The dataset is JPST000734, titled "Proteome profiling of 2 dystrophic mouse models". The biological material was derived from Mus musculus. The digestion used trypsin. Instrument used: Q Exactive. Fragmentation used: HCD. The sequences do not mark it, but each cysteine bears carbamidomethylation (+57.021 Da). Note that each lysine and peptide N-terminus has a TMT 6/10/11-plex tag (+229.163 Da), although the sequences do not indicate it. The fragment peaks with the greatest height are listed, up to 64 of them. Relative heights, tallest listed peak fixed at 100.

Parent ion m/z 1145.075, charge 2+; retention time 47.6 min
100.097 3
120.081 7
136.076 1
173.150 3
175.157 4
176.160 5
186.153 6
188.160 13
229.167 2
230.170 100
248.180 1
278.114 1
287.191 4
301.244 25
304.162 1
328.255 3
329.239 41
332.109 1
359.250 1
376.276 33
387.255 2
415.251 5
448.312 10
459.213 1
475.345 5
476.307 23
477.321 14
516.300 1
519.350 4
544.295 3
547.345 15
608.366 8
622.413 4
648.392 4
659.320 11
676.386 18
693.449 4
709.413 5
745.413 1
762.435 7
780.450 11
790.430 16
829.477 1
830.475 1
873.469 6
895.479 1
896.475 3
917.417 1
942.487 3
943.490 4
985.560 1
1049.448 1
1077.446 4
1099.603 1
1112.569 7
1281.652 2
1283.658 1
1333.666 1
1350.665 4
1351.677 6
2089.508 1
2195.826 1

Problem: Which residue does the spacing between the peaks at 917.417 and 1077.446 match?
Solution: The gap amounts to 160.029; the matching residue is cysteine (C) with carbamidomethylation at residue mass 160.031.

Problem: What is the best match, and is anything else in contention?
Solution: GQEDSNGCINYEAFVK [good]

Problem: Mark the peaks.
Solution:
immonium F	120.081
immonium Y	136.076
tag ion	230.170
b1	287.191
y1-NH3	359.250
y1	376.276
a2	387.255
b2	415.251
y2	475.345
a3	516.300
b3	544.295
y3	622.413
b4	659.320
y4	693.449
b7	917.417
y6	985.560
a8	1049.448
b8	1077.446
y7	1099.603

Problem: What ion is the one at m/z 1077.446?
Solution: Assignment for m/z 1077.446: b8, i.e. the first 8 residues (GQEDSNGC), charge 1+.

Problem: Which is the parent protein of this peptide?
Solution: Myosin light chain 3 (Myl3, P09542), residues 184 to 199; the same sequence is also encoded elsewhere (other genes: 1).

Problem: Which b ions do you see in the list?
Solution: b1, b2, b3, b4, b7 and b8.

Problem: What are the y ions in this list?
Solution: y1, y2, y3, y4, y6 and y7.